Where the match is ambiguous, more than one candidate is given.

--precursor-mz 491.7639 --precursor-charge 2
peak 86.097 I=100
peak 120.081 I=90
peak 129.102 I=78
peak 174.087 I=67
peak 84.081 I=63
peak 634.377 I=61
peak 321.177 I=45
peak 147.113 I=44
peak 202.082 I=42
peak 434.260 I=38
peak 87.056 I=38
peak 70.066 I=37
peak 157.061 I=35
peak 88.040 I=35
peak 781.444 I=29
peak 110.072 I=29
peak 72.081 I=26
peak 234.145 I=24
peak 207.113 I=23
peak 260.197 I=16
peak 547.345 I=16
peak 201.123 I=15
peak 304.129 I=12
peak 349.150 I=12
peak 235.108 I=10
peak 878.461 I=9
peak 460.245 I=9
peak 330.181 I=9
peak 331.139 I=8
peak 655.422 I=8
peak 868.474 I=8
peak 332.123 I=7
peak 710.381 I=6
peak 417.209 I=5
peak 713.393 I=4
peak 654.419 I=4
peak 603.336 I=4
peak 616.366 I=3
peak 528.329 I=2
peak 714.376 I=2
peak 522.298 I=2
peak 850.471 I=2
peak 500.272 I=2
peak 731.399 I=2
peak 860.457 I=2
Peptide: NSFSILSSK - 99%
Modifications: none
Formula: C43H71N11O15
Calculated mass: 981.5131 Da
Intensity explained: 76%
Cleavages seen: 8 of 8
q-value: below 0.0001
From protein: Transcription factor Sp2 (Sp2, Q9D2H6)
Residues: 82-90
Organism: Mus musculus
Observed mass: 981.513 Da
Peak identities:
peak 86.097 I=100 <Imm-L/I>
peak 120.081 I=90 <Imm-F>
peak 129.102 I=78 <y1-H2O>
peak 174.087 I=67 <a2>
peak 84.081 I=63 <Imm-K-NH3>
peak 634.377 I=61 <y6>
peak 321.177 I=45 <y3>
peak 147.113 I=44 <y1>
peak 202.082 I=42 <b2>
peak 434.260 I=38 <y4>
peak 87.056 I=38 <a1>
peak 70.066 I=37 <?>
peak 157.061 I=35 <?>
peak 88.040 I=35 <?>
peak 781.444 I=29 <y7>
peak 110.072 I=29 <?>
peak 72.081 I=26 <?>
peak 234.145 I=24 <y2>
peak 207.113 I=23 <internal SF-CO>
peak 260.197 I=16 <?>
peak 547.345 I=16 <y5>
peak 201.123 I=15 <internal SI>
peak 304.129 I=12 <?>
peak 349.150 I=12 <b3>
peak 235.108 I=10 <internal SF>
peak 878.461 I=9 <?>
peak 460.245 I=9 <?>
peak 330.181 I=9 <?>
peak 331.139 I=8 <b3-H2O>
peak 655.422 I=8 <?>
peak 868.474 I=8 <y8>
peak 332.123 I=7 <b3-NH3>
peak 710.381 I=6 <?>
peak 417.209 I=5 <?>
peak 713.393 I=4 <?>
peak 654.419 I=4 <?>
peak 603.336 I=4 <?>
peak 616.366 I=3 <y6-H2O>
peak 528.329 I=2 <?>
peak 714.376 I=2 <?>
peak 522.298 I=2 <?>
peak 850.471 I=2 <y8-H2O>
peak 500.272 I=2 <?>
peak 731.399 I=2 <?>
peak 860.457 I=2 <?>

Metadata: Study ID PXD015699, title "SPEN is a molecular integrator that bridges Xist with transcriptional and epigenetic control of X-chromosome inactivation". The sample was obtained from Mus musculus. Sample conditions: material: nuclear extract; extract: GFP-trap immunoprecipitate. Digestion enzyme: trypsin. Fragment spectra were generated by HCD and measured on Q Exactive HF-X.